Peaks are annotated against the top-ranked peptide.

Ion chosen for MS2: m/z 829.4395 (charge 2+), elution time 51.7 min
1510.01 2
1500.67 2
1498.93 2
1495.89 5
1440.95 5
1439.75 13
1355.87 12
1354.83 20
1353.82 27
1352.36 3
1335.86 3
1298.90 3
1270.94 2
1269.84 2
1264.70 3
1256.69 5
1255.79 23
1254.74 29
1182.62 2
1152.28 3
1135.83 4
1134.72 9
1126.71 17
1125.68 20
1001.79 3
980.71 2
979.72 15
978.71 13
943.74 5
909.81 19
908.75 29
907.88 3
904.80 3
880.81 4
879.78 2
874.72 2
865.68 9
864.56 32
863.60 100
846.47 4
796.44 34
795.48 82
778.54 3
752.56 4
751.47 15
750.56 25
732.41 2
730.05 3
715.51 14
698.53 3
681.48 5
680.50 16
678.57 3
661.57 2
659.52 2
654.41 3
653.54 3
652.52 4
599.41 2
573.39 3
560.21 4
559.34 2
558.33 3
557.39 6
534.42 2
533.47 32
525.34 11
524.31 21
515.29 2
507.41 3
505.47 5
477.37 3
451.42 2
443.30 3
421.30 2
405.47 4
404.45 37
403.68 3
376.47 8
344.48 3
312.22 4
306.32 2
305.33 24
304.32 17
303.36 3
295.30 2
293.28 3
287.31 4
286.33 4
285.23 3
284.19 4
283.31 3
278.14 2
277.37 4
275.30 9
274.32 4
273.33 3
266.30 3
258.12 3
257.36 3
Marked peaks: 274.32: y2, 524.31: y4, 750.56: y6, 863.60: y7, 978.71: y8, 1125.68: y9, 1254.74: y10, 404.45: b1, 533.47: b2, 680.50: b3, 795.48: b4, 908.75: b5, 1134.72: b7, 257.36: y2-NH3, 507.41: y4-NH3, 732.41: y6-H2O, 376.47: a1, 505.47: a2, 652.52: a3, 1269.84: a8, 405.47: b1 isotope, 534.42: b2 isotope, 681.48: b3 isotope, 751.47: y6 isotope, 796.44: b4 isotope, 864.56: y7 isotope, 909.81: b5 isotope, 1126.71: y9 isotope, 1135.83: b7 isotope, 1255.79: y10 isotope
Shortlist:
1. (itraq8)-VEFDLPEYSVR: very high, 99%
Modified residues: an iTRAQ 8-plex tag on the N-terminus; Precursor error: -1.3 ppm; Matched intensity: 63%; Bonds covered: 7 of 10; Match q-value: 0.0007; Protein match: Sorting nexin-30 (Snx30, A0A0G2JUF2); Position in protein: 120-130; Stretches of unproven order: P6-E7, Y8-S9, V10-R11

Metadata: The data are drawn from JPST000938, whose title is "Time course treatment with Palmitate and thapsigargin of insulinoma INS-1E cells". The analysed material came from Rattus rattus. Experimental condition: material: INS-1E insulinoma cells; strain: INS-1E. Protease for the digest: trypsin. MS2 spectra: CID, acquired on LTQ Orbitrap Velos. Fragment tolerance: 0.5 m/z.